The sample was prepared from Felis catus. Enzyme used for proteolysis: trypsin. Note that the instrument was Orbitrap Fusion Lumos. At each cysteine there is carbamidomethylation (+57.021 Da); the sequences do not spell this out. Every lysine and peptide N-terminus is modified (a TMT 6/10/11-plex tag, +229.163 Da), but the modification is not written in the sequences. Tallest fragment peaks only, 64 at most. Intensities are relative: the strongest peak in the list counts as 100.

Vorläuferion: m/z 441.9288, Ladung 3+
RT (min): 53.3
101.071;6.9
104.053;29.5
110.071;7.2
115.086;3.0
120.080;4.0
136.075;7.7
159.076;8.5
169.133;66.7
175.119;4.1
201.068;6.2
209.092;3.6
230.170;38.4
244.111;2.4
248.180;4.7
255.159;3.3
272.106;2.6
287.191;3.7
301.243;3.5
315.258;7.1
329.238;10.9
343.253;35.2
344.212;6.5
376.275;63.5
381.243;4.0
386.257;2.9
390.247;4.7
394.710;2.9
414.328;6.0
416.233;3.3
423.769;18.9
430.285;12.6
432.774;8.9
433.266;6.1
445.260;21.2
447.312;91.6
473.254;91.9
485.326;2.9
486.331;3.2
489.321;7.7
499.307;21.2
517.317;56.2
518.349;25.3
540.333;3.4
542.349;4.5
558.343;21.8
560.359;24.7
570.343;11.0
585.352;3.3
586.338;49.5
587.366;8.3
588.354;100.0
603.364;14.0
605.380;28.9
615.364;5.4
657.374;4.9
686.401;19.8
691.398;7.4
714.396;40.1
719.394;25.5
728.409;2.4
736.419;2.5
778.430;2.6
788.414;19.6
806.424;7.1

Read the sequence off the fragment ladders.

The precursor has m/z 441.9288 and charge 3+, which gives a neutral mass of 1322.765 Da.

Series: y; read from: C-terminus; start: water plus a proton (19.018):
y1 376.275: +357.257 = K(+229.16)
y2 447.312: +71.037 = A
y3 518.349: +71.037 = A
y4 605.380: +87.031 = S
y5 736.419: +131.039 = M
What remains between the final y ion and the whole peptide (MH+)? 587.35 = an open gap

b ladder from the N-terminus, baseline proton = 1.007:
b1 343.253: +342.246 = L/I with the terminal +229.16
b2 430.285: +87.032 = S
b3 517.317: +87.032 = S
b4 588.354: +71.037 = A
b5 719.394: +131.040 = M
b6 806.424: +87.030 = S
MH+ - H2O - last b ion: 499.34 = an open gap

The match is LSSAMSAAK (calculated mass 1322.763 Da). These steps cannot tell L from I.

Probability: 99%
Marked peaks:
immonium M 104.05
SA internal 159.08
intact tag 230.17
a1+ 315.26
b1+ 343.25
y1+ 376.28
b2+ 430.29
y2+ 447.31
a3+ 489.32
b3-H2O+ 499.31
b3+ 517.32
y3+ 518.35
a4+ 560.36
b4-H2O+ 570.34
y4-H2O+ 587.37
b4+ 588.35
y4+ 605.38
a5+ 691.40
b5+ 719.39
y5+ 736.42
a6+ 778.43
b6-H2O+ 788.41
b6+ 806.42